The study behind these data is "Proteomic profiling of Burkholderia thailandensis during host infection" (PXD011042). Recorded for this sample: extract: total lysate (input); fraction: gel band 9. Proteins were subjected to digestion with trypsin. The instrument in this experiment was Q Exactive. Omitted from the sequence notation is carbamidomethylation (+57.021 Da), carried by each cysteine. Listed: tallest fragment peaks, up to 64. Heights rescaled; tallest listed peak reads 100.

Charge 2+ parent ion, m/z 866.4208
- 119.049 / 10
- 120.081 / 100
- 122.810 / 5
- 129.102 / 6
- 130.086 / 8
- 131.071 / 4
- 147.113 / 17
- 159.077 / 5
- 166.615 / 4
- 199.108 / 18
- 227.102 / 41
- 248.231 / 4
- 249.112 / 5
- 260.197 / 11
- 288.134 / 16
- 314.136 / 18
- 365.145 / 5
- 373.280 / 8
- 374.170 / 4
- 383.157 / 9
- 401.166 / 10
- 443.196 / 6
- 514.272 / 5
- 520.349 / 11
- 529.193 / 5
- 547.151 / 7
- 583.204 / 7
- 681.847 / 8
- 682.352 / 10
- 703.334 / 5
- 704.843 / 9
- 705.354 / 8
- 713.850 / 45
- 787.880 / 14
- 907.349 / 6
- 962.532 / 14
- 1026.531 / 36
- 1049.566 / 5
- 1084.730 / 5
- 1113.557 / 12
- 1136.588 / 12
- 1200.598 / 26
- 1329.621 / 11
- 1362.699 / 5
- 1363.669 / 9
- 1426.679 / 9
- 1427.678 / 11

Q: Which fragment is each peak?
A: 120.081 is imm(F) | 129.102 is y1-H2O | 130.086 is y1-NH3 | 147.113 is y1 | 159.077 is b2 | 199.108 is PE-CO internal | 227.102 is PE internal | 260.197 is y2 | 288.134 is b3-H2O | 314.136 is PES internal | 373.280 is y3 | 374.170 is FPE internal | 401.166 is PESS internal | 520.349 is y4 | 681.847 is y12-CH4SO²⁺ | 682.352 is y12-CH4SO²⁺ 13C | 704.843 is y12-H2O²⁺ | 713.850 is y12²⁺ | 962.532 is y8-CH4SO | 1026.531 is y8 | 1049.566 is y9-CH4SO | 1113.557 is y9 | 1200.598 is y10 | 1362.699 is y12-CH4SO | 1426.679 is y12 | 1427.678 is y12 13C

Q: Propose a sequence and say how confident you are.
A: ASFPESSPFM[Oxidation]DFLLK (near certain, 99%)